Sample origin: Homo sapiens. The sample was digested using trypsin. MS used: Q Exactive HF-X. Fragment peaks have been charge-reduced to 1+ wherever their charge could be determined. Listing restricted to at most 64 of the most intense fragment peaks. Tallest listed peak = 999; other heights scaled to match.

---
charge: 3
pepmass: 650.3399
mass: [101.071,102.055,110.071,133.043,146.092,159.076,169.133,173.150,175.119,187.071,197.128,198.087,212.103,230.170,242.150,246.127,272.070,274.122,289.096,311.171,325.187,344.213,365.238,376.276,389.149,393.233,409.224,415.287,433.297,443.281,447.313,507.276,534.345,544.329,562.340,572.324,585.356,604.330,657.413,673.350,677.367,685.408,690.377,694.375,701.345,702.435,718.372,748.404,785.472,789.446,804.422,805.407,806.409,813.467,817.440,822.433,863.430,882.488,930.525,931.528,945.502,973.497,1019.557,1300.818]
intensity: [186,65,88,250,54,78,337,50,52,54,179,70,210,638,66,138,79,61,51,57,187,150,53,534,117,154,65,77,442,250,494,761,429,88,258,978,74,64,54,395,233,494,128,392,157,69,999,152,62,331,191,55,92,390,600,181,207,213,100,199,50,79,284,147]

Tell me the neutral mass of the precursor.
Subtract 1.00728 from the m/z and multiply the result by 3: 1947.998 Da.

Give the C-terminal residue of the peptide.
K = lysine.

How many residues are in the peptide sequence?
The peptide is 13 residues long.

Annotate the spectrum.
y1 (376.28) | y2 (447.31) | y3 (562.34) | y4 (677.37) | y5 (748.40) | y6 (863.43) | b1 (344.21) | b2 (443.28) | b3 (572.32) | b4 (685.41) | b5 (813.47) | b6 (973.50) | a2 (415.29) | a3 (544.33) | a4 (657.41) | a5 (785.47) | a6 (945.50) | int C(+57.02)LD (389.15) | Imm-Q (101.07) | Imm-E (102.06) | Imm-C(cam) (133.04) | tag ion (230.17)

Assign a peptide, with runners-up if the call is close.
(+229.16)-NVELQC(+57.02)LDADDAK(+229.16)
Confidence: 0.99

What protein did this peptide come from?
Band 3 anion transport protein (SLC4A1, P02730), residues 880 to 892.